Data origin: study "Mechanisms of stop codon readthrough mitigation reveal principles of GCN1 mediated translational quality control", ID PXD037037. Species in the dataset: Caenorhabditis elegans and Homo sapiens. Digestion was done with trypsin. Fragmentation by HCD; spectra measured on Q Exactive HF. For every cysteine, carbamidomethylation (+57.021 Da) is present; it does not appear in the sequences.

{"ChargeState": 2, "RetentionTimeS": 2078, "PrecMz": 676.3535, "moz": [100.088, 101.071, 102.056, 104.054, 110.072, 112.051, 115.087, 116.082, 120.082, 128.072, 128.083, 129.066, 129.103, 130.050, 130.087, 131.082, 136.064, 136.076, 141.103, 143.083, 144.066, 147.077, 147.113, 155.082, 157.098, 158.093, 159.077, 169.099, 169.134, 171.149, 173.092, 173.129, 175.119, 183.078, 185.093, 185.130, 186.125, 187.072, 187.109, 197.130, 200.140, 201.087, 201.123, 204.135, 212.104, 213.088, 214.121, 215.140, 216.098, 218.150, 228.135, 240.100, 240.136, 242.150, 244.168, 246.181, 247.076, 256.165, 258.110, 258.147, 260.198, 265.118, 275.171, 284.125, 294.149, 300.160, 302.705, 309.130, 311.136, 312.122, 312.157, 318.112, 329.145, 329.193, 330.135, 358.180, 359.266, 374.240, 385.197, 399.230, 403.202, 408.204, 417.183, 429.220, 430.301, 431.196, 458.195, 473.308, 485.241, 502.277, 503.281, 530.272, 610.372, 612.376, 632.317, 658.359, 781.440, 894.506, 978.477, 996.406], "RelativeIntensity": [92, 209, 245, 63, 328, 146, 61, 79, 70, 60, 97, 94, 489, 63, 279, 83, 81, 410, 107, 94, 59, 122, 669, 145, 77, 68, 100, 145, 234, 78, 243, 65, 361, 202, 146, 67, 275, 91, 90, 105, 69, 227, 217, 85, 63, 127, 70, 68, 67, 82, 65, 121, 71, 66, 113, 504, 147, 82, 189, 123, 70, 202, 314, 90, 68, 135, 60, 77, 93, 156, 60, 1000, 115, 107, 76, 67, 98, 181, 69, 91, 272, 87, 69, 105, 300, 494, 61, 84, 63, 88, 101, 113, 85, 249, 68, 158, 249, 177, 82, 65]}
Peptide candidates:
#1 EAEQLGNHVVGAK (0.99)
Mods: none; Monoisotopic mass: 1350.6892 Da; Precursor mass error: +2.4 ppm; Cleavages seen: 10 of 12; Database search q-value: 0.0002; Protein: C-type lectin domain-containing protein (clec-79, Q20528); Observed mass: 1350.692 Da; Residues the ladder does not order: E1-A2, G6-N7
Explained peaks:
  147.113 y1
  431.196 b8-H2O++
  129.103 y1-H2O
  110.072 imm(H)
  275.171 y3
  130.087 y1-NH3
  781.440 y8
  102.056 a1
  173.092 a2
  201.087 b2
  201.123 y2-NH3
  101.071 imm(Q)
  183.078 b2-H2O
  374.240 y4
  894.506 y9
  312.122 b3-H2O
  258.147 y3-NH3
  329.145 internal AEQ
  530.272 b10-H2O++
  503.281 y10-NH3++
  311.136 internal AEQ-H2O
  610.372 y6
  473.308 y5
  218.150 y2
  978.477 b9
  256.165 internal VVG
  309.130 internal GNH
  330.135 b3
  200.140 y2-H2O
  228.135 internal VGA
  458.195 b4